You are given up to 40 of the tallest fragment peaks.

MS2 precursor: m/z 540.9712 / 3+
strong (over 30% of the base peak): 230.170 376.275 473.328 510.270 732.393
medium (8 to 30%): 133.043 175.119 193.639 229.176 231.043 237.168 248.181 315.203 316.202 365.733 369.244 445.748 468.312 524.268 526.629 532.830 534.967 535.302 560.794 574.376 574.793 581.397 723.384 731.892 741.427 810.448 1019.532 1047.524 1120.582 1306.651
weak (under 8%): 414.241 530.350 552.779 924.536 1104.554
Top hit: [TMT6plex]-RVLC[Carbamidomethyl]C[Carbamidomethyl]ETPK[TMT6plex]
Assignment confidence: 98%
Modified residues: a TMT 6/10/11-plex tag on the N-terminus, carbamidomethylation on C4, carbamidomethylation on C5 and a TMT 6/10/11-plex tag on K9
Molecular formula: C63[13C]8H123N17[15N]2O19S2
Theoretical neutral mass: 1619.8893 Da
Explained intensity: 55%
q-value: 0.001
Protein match: Mucin-5AC (MUC5AC, P98088)
Observed mass: 1619.892 Da
Termini: one end was not made by the enzyme
Fragment assignments: y(1)+ = 376.28, y(2)+ = 473.33, y(2)++ = 237.17, y(3)+ = 574.38, b(1)++ = 193.64, b(6)+ = 1047.52, b(6)++ = 524.27, b(7)++ = 574.79, b(2)-NH3+ = 468.31, b(3)-NH3+ = 581.40, b(4)-NH3+ = 741.43, a(6)+ = 1019.53, precursor-H2O+++ = 534.97, C(cam) immonium = 133.04, whole tag = 230.17, precursor-H2O+++ isotope = 535.30

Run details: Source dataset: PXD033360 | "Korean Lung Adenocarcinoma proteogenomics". The sample comes from Homo sapiens. Proteins were digested with trypsin. The measurements used Q Exactive as the mass spectrometer and HCD for fragmentation.